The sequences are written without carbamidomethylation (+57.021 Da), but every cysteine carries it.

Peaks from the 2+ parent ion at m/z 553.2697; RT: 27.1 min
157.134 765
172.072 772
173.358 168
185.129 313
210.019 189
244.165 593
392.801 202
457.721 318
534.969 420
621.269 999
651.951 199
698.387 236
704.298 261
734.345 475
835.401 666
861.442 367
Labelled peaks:
621.27	y5
734.35	y6
835.40	y7
172.07	b2
Ranking:
  GNVTIGE(+14.02)NCK 0.35
Observed mass: 1104.525 Da

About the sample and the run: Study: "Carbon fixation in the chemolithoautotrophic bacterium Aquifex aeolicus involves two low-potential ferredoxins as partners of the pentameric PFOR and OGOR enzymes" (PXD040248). Taxon: Aquifex aeolicus. Sample details: strain: VF5; material: cells; medium: SME mineral medium with H2/CO2 and thiosulfate; time: late exponential phase; extract: soluble fraction. Peptides were generated by digestion with trypsin. Fragmentation: HCD; instrument: Q Exactive.